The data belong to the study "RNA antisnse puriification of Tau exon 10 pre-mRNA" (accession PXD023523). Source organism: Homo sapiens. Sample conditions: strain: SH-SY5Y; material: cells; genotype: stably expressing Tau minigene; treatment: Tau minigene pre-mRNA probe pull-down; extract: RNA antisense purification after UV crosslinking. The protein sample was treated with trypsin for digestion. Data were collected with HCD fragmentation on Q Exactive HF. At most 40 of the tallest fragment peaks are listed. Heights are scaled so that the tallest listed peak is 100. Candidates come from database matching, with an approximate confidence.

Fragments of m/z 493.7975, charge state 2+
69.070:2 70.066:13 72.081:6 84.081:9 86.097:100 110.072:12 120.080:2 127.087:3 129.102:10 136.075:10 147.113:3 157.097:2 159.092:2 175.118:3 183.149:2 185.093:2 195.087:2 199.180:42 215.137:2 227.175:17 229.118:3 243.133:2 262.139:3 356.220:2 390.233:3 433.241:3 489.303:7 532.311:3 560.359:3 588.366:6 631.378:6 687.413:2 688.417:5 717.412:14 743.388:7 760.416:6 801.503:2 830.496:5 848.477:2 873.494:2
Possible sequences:
- ILEVVK[+43.0058]DK (prob. 85%)
Mods: carbamylation on K6 | Precursor mass error: -0.4 ppm | Intensity explained: 68% | Protein's organism: Homo sapiens | Order not shown by the fragments: none
Ions assigned:
69.070 2 n/a
70.066 13 n/a
72.081 6 immonium V
84.081 9 immonium K-NH3
86.097 100 immonium L/I
110.072 12 n/a
120.080 2 n/a
127.087 3 n/a
129.102 10 y1-H2O
136.075 10 n/a
147.113 3 y1
157.097 2 n/a
159.092 2 n/a
175.118 3 n/a
183.149 2 n/a
185.093 2 n/a
195.087 2 n/a
199.180 42 a2
215.137 2 int(LE-CO)
227.175 17 b2
229.118 3 int(EV)
243.133 2 int(LE)
262.139 3 y2
356.220 2 b3
390.233 3 n/a
433.241 3 y3
489.303 7 n/a
532.311 3 y4
560.359 3 n/a
588.366 6 n/a
631.378 6 y5
687.413 2 n/a
688.417 5 n/a
717.412 14 n/a
743.388 7 y6-NH3
760.416 6 y6
801.503 2 n/a
830.496 5 n/a
848.477 2 n/a
873.494 2 y7